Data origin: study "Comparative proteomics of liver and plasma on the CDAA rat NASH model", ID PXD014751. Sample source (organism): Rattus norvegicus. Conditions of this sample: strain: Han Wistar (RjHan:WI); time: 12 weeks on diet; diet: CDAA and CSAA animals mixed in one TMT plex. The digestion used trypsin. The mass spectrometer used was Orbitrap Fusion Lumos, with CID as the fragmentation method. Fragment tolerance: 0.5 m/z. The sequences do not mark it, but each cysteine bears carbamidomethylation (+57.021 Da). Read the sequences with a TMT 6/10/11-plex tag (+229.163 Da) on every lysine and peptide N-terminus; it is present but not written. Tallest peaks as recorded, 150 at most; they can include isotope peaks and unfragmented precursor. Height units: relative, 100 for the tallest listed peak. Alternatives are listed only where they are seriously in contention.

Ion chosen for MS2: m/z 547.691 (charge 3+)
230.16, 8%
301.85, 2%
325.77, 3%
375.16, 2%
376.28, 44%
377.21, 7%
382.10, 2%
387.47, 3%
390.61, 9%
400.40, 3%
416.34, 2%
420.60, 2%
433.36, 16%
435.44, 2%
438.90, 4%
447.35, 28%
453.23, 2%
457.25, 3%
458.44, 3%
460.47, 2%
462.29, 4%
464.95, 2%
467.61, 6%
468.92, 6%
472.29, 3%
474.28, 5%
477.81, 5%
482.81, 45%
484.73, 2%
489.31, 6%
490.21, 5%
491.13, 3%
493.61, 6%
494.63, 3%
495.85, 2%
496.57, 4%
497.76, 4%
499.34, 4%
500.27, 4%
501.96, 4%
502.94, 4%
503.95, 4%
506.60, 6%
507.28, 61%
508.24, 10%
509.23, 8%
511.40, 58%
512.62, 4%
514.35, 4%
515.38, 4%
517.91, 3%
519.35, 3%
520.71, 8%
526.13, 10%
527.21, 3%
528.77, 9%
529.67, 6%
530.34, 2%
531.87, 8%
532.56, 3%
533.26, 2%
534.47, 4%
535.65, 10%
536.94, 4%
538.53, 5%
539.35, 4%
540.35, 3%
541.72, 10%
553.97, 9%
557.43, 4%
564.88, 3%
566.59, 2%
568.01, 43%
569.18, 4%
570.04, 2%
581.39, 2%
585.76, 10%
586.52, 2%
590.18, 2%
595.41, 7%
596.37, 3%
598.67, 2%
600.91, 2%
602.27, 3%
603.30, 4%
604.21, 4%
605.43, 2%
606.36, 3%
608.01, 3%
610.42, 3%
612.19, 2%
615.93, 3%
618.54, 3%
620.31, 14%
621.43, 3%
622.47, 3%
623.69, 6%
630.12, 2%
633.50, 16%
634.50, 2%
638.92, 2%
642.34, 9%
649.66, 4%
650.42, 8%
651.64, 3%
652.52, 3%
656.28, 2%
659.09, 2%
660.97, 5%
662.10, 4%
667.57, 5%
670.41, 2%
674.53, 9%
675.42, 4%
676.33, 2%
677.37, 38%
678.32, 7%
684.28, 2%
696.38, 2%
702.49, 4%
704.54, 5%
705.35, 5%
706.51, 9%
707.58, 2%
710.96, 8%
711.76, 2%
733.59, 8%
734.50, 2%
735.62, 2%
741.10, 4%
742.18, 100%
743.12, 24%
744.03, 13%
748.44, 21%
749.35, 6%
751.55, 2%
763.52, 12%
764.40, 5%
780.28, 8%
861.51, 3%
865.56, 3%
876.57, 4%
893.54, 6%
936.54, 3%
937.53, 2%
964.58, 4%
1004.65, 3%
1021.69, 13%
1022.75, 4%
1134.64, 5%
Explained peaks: 376.28 y_1 +K, 507.28 y_2 +M, 620.31 y_3 +I, 677.37 y_4 +G, 748.44 y_5 +A, 861.51 y_6 +L, 499.34 b_2 +LR, 390.61 b_5(2+) +PAL, 893.54 b_6 +L, 447.35 b_6(2+), 964.58 b_7 +A, 482.81 b_7(2+), 1021.69 b_8 +G, 511.40 b_8(2+), 1134.64 b_9 +I, 568.01 b_9(2+), 633.50 b_10(2+) +M, 763.52 b_5-NH3, 541.72 precursor-H2O(3+), 377.21 y_1 isotope, 508.24 y_2 isotope, 621.43 y_3 isotope, 678.32 y_4 isotope, 749.35 y_5 isotope, 764.40 b_5-NH3 isotope, 1022.75 b_8 isotope
Candidate peptides: {"LRPALLAGIMK": "confident"}
Mods: only the fixed ones | Calculated mass: 1640.0577 Da | Observed mass: 1640.051 Da | Order taken from the database: L1-R2, P3-L5